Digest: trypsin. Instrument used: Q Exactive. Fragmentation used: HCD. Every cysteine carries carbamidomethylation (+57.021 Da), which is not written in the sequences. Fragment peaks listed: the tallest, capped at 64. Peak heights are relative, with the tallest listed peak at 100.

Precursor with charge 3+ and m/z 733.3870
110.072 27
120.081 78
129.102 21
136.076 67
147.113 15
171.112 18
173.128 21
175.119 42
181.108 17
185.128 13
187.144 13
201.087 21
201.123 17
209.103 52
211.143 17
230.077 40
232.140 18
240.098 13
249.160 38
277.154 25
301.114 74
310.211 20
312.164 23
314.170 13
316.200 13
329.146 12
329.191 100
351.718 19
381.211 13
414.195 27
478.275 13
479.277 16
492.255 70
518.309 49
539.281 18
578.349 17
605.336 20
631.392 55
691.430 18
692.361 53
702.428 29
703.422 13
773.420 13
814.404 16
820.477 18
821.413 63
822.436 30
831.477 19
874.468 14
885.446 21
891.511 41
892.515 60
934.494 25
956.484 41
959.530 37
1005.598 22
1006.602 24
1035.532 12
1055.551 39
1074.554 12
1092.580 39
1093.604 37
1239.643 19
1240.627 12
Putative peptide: HAPLVIAEQFGTLESLYPGR (confidence 90%)
Mods: none | Calculated mass: 2197.1532 Da | Bond coverage: 15 of 19 | Specificity: one end was not made by the enzyme
Ions assigned: 110.072 imm H, 120.081 imm F, 136.076 imm Y, 173.128 SL-CO internal, 175.119 y1, 181.108 a2, 185.128 IA internal, 201.087 AE internal, 201.123 SL internal, 209.103 b2, 211.143 PL internal, 232.140 y2, 249.160 LY-CO internal, 277.154 LY internal, 310.211 PLV internal, 312.164 y3-NH3, 314.170 IAE internal, 316.200 b6(2+), 329.146 AEQ internal, 329.191 y3, 351.718 b7(2+), 492.255 y4, 518.309 b5, 605.336 y5, 631.392 b6, 702.428 b7, 821.413 y7, 831.477 b8, 934.494 y8, 959.530 b9, 1035.532 y9, 1074.554 y10-H2O, 1092.580 y10, 1239.643 y11